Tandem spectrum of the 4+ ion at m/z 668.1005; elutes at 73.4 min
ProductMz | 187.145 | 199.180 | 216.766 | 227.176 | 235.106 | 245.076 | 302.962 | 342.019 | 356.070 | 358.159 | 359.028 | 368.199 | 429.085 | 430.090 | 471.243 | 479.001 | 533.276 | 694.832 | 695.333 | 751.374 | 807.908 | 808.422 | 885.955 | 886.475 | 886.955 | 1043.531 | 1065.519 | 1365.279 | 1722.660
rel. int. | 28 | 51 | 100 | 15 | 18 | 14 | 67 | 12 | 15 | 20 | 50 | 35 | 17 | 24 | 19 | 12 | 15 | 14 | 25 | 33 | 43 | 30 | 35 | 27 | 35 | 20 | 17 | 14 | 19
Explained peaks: a2 199.18, b2 227.18, LED internal 358.16, b4 471.24, y9^2 533.28, y11^2 694.83, y12^2 751.37, y13^2 807.91, y15^2 885.96, y18^2 1043.53
Likeliest peptide: ILEDLDSLGVLIC[Carbamidomethyl]YMHNKIHSAK [90%]
PTMs: carbamidomethylation on C13
Molecular formula: C118H193N31O35S2
Theoretical neutral mass: 2668.3717 Da
Precursor mass error: +0.5 ppm
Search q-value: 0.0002
From protein: Acyl-coenzyme A thioesterase 9, mitochondrial (ACOT9, Q9Y305)
Precursor neutral mass: 2668.373 Da

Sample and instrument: The sample analysed here came from Homo sapiens. The sample was digested using trypsin. The instrument was Q Exactive HF, and the fragmentation method was HCD.